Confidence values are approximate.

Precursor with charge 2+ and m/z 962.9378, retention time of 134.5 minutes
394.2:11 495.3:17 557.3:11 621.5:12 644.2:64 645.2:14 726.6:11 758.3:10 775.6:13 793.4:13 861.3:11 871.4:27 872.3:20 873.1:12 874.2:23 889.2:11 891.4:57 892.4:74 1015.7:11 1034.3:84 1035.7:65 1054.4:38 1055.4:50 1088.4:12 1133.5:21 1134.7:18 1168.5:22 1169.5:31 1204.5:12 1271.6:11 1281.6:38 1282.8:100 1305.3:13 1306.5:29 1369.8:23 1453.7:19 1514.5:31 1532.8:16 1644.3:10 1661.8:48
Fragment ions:
  394.2 y3
  644.2 y5
  645.2 y5 M+1
  871.4 y7
  891.4 b8
  1034.3 y8
  1054.4 b9
  1133.5 y9
  1168.5 b10
  1204.5 y10
  1281.6 b11
Proposed peptide: DFPLFTAVYNISYEDM
Conf.: 0.99
Mods: none
Intensity explained: 35%
Bond coverage: 7 of 15

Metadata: The analysed material came from Schizosaccharomyces pombe OY26. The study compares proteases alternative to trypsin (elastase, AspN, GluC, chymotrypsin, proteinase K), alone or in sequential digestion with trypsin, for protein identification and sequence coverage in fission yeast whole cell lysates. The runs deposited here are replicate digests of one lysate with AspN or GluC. Cells lysed in RIPA with protease inhibitors, short in-gel run on 4-12% Bis-Tris gel, reduction/alkylation, in-gel digestion (AspN or GluC, 16 h), C18 StageTip desalting; nanoLC C18 110 min gradient, Orbitrap Elite, top-20 CID in ion trap. Conditions of this sample: strain: oy26; material: whole cell lysate; extract: in-gel digest with AspN. Proteolysis: Asp-N. Acquisition details: instrument LTQ Orbitrap Elite, fragmentation CID. Fragment masses are of low resolution, good to about 0.5 m/z.